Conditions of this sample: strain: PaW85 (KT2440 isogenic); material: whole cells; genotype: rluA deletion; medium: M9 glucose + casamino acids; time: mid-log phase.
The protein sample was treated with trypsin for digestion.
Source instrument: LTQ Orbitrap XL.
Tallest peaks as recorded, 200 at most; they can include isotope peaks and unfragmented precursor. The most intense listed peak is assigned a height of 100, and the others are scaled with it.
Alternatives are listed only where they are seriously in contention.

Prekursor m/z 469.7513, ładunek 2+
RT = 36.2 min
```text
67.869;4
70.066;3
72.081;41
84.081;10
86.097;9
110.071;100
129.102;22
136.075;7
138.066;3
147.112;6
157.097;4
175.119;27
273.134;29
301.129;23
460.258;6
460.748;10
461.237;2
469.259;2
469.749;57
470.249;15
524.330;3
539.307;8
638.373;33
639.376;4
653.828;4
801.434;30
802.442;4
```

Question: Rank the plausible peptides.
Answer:
1) HYVNLHR	0.99

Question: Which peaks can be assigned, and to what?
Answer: 175.119 y1, 539.307 y4, 638.373 y5, 801.434 y6, 301.129 b2, 273.134 a2, 460.748 precursor-H2O^2, 461.237 precursor-NH3^2, 469.749 precursor^2, 72.081 imm(V), 86.097 imm(L/I), 110.071 imm(H), 136.075 imm(Y), 470.249 precursor^2 M+1, 639.376 y5 M+1, 802.442 y6 M+1

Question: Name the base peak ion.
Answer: m/z 110.071 is imm(H): the immonium ion of histidine.

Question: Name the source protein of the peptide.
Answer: 6,7-dihydropteridine reductase (nfnB, Q88K59), residues 123 to 129.